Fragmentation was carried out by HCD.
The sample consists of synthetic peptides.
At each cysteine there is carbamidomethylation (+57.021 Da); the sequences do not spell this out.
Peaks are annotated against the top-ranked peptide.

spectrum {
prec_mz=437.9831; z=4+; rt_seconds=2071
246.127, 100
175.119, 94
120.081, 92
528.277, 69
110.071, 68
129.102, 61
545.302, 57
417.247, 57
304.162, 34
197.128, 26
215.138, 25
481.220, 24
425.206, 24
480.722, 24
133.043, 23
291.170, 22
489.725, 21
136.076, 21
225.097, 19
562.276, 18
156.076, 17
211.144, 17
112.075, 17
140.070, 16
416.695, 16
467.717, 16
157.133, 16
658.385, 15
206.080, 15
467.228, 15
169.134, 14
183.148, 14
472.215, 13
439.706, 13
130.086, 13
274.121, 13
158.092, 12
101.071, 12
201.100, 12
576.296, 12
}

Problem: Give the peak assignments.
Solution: y(1) at 175.119 | y(2) at 304.162 | y(3) at 417.247 | y(4) at 545.302 | y(5) at 658.385 | b(2) at 274.121 | b(8)²⁺ at 489.725 | y(1)-NH3 at 158.092 | y(4)-NH3 at 528.277 | b(8)-H2O²⁺ at 480.722 | a(1) at 133.043 | a(2) at 246.127 | int TL-H2O at 197.128 | int TL at 215.138 | int HS at 225.097 | imm(Q) at 101.071 | imm(H) at 110.071 | b(8)-H2O²⁺ iso1 at 481.220

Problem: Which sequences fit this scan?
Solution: CIELHSHTLIQLER - 0.99